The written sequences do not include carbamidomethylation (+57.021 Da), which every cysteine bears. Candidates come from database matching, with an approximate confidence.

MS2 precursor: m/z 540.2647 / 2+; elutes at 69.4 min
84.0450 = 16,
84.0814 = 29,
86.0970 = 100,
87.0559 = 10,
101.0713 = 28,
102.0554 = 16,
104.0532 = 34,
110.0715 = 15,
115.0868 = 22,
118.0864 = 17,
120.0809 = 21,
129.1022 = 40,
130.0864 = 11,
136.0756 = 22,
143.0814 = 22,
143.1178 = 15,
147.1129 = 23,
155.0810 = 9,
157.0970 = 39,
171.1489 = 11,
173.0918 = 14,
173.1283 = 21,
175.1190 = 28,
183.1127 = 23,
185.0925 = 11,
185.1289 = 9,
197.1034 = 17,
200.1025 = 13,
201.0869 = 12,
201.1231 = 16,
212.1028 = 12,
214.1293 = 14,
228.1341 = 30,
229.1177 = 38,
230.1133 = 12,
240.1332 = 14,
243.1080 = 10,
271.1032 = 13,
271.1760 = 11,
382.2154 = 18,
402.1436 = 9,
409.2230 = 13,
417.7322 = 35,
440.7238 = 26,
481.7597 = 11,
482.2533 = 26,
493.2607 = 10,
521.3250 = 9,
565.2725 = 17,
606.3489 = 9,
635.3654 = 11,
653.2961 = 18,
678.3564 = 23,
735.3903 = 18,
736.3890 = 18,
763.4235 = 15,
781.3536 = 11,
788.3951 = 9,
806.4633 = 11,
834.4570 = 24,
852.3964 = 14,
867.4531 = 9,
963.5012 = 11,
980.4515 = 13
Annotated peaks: 147.1129 = y1, 653.2961 = y5, 781.3536 = y6, 852.3964 = y7, 980.4515 = y9, 157.0970 = b2, 228.1341 = b3, 130.0864 = y1-17, 788.3951 = y7-64, 409.2230 = b5-18, 129.1022 = a2, 200.1025 = int(GAA), 84.0450 = immonium Q-17, 84.0814 = immonium K-17, 86.0970 = immonium L/I, 101.0713 = immonium Q, 104.0532 = immonium M
Suggested sequence: VGAAQIDMM[Oxidation]K
Match probability: 0.50
Other possibilities: VGAAQIDM[Oxidation]MK 0.50
Localization is not certain.
Likely co-fragmented peptide: AASLEITSTGK, charge 2, m/z 539.29; its peaks: 143.0814 = b2, 230.1133 = b3, 493.2607 = y5, 606.3489 = y6, 735.3903 = y7

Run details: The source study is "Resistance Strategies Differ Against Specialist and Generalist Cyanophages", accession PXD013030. Sample conditions: organism: Synechococcus; treatment: cyanophage infection. The digesting enzyme was trypsin. For these measurements the instrument was Q Exactive and fragmentation was done by HCD.